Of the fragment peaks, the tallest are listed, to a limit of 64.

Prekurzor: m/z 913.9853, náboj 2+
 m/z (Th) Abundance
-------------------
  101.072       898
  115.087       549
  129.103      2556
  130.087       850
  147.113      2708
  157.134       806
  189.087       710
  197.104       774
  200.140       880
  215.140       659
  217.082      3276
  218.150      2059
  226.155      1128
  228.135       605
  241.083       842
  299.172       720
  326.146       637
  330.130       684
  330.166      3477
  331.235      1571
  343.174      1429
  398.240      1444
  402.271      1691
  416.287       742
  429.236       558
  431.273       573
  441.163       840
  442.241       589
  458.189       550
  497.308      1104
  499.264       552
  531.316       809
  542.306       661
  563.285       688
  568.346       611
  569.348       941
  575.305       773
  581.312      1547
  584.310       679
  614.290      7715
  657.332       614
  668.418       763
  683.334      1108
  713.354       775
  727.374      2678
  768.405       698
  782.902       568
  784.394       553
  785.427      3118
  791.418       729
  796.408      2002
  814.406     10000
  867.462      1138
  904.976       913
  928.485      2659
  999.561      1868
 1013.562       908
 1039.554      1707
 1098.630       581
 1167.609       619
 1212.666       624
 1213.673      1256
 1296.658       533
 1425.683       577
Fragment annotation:
101.072,imm Q
129.103,y1-H2O
130.087,y1-NH3
147.113,y1
200.140,y2-H2O
218.150,y2
226.155,PK internal
326.146,b3-NH3
330.130,EEA internal
331.235,y3
343.174,b3
402.271,y4
442.241,b4
458.189,QEEA internal
499.264,b5
531.316,y5
575.305,b11-H2O 2+
584.310,b11 2+
614.290,b6
683.334,PKQEEA internal
713.354,b13 2+
727.374,b7
814.406,b8
904.976,prec-H2O 2+
1013.562,y9
1039.554,b10
1167.609,b11
1213.673,y11
1296.658,b12
Best hit: (+42.01)-SGRVGDLSPKQEEALAK
Conf.: very strong
Other possibilities: n/a
PTMs: acetylation on the N-terminus
Chemical formula: C77H131N23O28
Monoisotopic mass: 1825.9534 Da
Mass error: +1.5 ppm
Explained intensity: 56%
Backbone bonds with an ion: 13 of 16
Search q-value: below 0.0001
Protein match: SEC14-like protein 2 (Sec14l2, Q99J08)
Residues: 2-18
Organism: Mus musculus
Probably co-isolated: SELVANNVTLPAGEQRK/2 at m/z 913.49, with b2 217.082, b3 330.166, b4 429.236, y3 431.273, y7 785.427, y9 999.561, y10 1098.630, y11 1212.666

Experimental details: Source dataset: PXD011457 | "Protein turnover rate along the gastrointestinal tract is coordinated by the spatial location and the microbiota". The sample was obtained from Mus musculus. The proteins had been digested by trypsin. MS/MS fragmentation: HCD.